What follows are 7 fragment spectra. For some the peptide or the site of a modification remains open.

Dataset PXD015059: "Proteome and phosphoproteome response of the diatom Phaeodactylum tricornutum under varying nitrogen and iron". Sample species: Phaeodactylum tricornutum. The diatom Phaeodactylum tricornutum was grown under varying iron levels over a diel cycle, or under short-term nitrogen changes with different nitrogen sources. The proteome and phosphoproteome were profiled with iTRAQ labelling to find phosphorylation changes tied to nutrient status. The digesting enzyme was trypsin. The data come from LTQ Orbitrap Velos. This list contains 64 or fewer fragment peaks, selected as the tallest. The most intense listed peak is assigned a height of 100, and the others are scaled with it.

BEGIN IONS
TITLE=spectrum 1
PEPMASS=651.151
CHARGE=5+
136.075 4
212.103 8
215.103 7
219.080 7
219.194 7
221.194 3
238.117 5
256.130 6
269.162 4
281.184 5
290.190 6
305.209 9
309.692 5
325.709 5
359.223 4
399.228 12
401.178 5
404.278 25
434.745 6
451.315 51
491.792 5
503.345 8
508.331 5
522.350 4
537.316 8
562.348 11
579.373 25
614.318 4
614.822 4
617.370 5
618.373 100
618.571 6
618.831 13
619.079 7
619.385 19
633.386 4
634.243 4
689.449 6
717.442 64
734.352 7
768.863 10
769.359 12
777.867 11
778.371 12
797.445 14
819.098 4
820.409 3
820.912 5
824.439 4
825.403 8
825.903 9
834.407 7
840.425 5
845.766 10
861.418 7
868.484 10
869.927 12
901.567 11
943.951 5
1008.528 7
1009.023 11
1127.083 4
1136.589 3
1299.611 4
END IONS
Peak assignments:
618.373: b3
717.442: b4
451.315: y1
579.373: y2
404.278: b1
797.445: y4
399.228: y4++
1009.023: b15++ isotope
562.348: y2-NH3
868.484: y5
845.766: y20+++
305.209: whole tag
503.345: b2
212.103: int. PN
219.080: int. AM(+15.99)
1008.528: b15++
215.103: int. VD
434.745: y5++
256.130: int. PAS
290.190: y2++
689.449: a4
238.117: int. PAS-H2O
325.709: y3++
633.386: y3-NH3
1127.083: b18-H2O++
Matches: {"(+304.21)-VVDVPNSM(+31.99)TILHEMLPASLAM(+15.99)AQK(+304.21)": "20%", "(+304.21)-VVDVPNSMTILHEM(+31.99)LPASLAM(+15.99)AQK(+304.21)": "15%"}
The fragments leave the site open.
Observed mass: 3250.719 Da

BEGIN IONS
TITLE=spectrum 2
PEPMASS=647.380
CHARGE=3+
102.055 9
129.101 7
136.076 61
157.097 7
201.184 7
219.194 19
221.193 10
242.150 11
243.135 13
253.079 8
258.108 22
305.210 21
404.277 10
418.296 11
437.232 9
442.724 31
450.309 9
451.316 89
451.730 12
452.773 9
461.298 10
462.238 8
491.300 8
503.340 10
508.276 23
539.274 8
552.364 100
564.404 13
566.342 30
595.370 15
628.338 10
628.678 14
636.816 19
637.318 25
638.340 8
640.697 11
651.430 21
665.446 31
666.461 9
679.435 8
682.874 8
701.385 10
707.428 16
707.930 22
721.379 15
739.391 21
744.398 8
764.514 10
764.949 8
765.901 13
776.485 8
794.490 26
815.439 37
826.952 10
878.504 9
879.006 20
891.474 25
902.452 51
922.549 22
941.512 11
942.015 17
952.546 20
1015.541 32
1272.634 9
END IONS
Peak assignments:
451.316: y1
902.452: b5
1015.541: b6
665.446: y3
442.724: b5-H2O++
794.490: y4
637.318: b8++ isotope
508.276: b6++
922.549: y5
305.210: whole tag
636.816: b8++
564.404: y2
451.730: b5++
640.697: precursor-NH3+++
1272.634: b8
452.773: y5-H2O++
102.055: imm. E
776.485: y4-H2O
Matches: {"(+304.21)-SLMHELQETIK(+304.21) picked at isotope +3": "98%"}
Theoretical neutral mass: 1936.0913 Da
Bonds covered: 6 of 10
Species: Phaeodactylum tricornutum
Observed mass: 1939.118 Da (M+3 peak)
Stretches of unproven order: S1-E5

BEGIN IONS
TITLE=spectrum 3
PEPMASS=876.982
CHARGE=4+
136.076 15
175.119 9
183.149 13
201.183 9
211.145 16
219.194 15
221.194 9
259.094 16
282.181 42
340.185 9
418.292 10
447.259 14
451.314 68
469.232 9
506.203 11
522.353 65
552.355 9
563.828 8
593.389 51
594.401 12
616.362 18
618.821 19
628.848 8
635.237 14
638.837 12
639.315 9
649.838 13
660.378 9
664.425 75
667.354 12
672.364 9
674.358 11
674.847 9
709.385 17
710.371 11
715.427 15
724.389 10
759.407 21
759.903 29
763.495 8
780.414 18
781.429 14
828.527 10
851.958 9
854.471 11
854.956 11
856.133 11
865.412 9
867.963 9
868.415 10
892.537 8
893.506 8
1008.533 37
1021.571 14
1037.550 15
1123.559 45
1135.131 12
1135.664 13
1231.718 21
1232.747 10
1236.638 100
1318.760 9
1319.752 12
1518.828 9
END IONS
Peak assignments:
1236.638: b9
664.425: y4
451.314: y1
522.353: y2
593.389: y3
1123.559: b8
282.181: int. PLA
1008.533: b7
1231.718: y9
780.414: b5
616.362: y9++
709.385: b4
259.094: int. EE
211.145: int. IP
1021.571: y7
183.149: int. IP-CO
1135.131: y20++
1319.752: y10 isotope
1318.760: y10
340.185: int. PIE
763.495: y5
892.537: y6
893.506: b6
Matches: {"(+304.21)-AFADALDDIPLALAEN(+0.98)AGLSPIEEVAAAK(+304.21)": "50%", "(+304.21)-AFADALDDIPLALAENAGLSPIEEVAAAK(+304.21) picked at isotope +1": "35%"}
The extra dalton could be deamidation or an isotope peak.
Species: Phaeodactylum tricornutum
Observed mass: 3503.899 Da

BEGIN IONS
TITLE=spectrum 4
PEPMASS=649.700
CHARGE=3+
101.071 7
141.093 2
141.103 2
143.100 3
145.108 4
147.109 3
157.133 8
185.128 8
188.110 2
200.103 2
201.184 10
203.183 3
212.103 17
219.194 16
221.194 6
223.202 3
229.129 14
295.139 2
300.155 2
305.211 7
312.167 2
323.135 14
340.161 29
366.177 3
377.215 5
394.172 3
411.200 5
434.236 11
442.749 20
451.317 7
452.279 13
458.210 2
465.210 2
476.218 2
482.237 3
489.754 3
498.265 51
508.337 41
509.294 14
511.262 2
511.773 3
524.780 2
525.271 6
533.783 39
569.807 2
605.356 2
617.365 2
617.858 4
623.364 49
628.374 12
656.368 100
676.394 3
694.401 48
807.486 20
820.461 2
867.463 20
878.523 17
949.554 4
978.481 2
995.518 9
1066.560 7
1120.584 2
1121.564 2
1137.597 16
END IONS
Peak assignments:
656.368: b3
623.364: y3
694.401: y4
508.337: y2
340.161: int. PNQ
807.486: y5
867.463: b5
212.103: int. PN
878.523: y6
1137.597: b8
509.294: b2
452.279: b1
628.374: a3
995.518: b6
157.133: int. AL-CO
185.128: int. AL
451.317: y1
101.071: imm. Q
1066.560: b7
305.211: whole tag
411.200: int. PNQA
949.554: y7
482.237: int. PNQAA
676.394: y4-H2O
300.155: int. LAD
200.103: int. QA
605.356: y3-H2O
Matches: {"(+304.21)-FGFPNQAALADGK(+304.21) picked at isotope +3": "99%"}
Theoretical neutral mass: 1943.0726 Da
Bonds covered: 11 of 12
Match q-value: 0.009
Species: Phaeodactylum tricornutum
Observed mass: 1946.078 Da (M+3 peak)
Stretches of unproven order: P4-N5

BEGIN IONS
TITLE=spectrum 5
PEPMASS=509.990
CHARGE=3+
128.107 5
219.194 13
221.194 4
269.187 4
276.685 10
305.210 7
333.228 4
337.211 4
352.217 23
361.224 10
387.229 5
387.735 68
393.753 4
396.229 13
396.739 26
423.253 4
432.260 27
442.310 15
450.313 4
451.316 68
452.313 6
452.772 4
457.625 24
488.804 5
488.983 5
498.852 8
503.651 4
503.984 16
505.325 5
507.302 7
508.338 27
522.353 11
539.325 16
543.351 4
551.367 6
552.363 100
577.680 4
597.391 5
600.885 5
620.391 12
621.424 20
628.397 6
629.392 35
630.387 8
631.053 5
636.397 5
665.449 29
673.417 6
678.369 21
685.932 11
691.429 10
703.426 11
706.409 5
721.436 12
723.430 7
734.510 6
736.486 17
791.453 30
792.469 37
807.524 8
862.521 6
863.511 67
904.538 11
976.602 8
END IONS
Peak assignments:
451.316: y1
791.453: b5
508.338: y2
678.369: b4
621.424: y3
904.538: b6
305.210: whole tag
734.510: y4
Matches: {"(+304.21)-ASTNIILGK(+304.21) picked at isotope +3": "99%"}
Theoretical neutral mass: 1523.9497 Da
Bonds covered: 5 of 8
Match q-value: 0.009
Species: Phaeodactylum tricornutum
Observed mass: 1526.948 Da (M+3 peak)
Stretches of unproven order: A1-N4

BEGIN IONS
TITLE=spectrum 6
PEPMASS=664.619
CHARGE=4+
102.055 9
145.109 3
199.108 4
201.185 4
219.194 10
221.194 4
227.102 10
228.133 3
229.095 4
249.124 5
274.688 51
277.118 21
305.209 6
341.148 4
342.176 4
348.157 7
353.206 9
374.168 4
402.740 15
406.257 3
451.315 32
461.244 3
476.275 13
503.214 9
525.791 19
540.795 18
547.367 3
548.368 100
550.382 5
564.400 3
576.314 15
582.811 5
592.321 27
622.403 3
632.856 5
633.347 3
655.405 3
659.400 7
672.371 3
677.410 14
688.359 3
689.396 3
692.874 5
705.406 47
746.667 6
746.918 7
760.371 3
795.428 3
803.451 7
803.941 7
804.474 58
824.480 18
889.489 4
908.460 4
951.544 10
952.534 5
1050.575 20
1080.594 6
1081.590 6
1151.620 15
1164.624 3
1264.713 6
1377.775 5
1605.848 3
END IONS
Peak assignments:
548.368: y2
804.474: b5
274.688: y2++
705.406: b4
451.315: y1
592.321: b3
277.118: int. FE
1050.575: y6
525.791: y6++
824.480: y4
1151.620: b8
677.410: y3
227.102: int. PE
951.544: b6
102.055: imm. E
503.214: int. PEFE
348.157: int. FEA
659.400: y3-H2O
1264.713: b9
1081.590: b7 isotope
1080.594: b7
305.209: whole tag
582.811: y7++
249.124: int. FE-CO
1377.775: b10
342.176: int. LNN
199.108: int. PE-CO
374.168: int. PEF
228.133: int. LN
406.257: b1
1164.624: y7
Matches: {"(+304.21)-TGQ(+0.98)LVFEALLNNPEFEPK(+304.21)": "98%"}
Theoretical neutral mass: 2654.4417 Da
Bonds covered: 15 of 17
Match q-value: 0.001
Species: Phaeodactylum tricornutum
Observed mass: 2654.447 Da
Stretches of unproven order: G2-Q3, P13-E14

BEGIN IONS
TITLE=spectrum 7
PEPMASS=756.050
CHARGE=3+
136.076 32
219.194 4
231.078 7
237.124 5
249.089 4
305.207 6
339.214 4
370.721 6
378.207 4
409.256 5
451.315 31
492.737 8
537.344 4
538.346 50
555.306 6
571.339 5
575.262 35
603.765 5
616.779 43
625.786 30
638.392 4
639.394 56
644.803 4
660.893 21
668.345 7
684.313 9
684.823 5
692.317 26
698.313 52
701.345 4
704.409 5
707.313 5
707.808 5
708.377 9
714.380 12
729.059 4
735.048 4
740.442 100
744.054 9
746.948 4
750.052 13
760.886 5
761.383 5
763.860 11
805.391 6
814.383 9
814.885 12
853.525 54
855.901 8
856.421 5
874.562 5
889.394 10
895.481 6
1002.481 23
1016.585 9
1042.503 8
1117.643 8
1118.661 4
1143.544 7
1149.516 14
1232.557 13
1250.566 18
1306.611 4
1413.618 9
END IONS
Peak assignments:
740.442: y4
639.394: y3
853.525: y5
538.346: y2
136.076: imm. Y
451.315: y1
1250.566: b8
1149.516: b7
1232.557: b8-H2O
750.052: precursor-H2O+++
1016.585: y6
1413.618: b9
1117.643: y7
555.306: b2
370.721: y4++
856.421: y12++
Matches: {"(+304.21)-SYC(+57.02)ASLM(+31.99)TYLTTSK(+304.21)": "85%"}
Theoretical neutral mass: 2265.1482 Da
Bonds covered: 8 of 13
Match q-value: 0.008
Species: Phaeodactylum tricornutum
Observed mass: 2265.128 Da
Stretches of unproven order: S1-Y2, C3-M7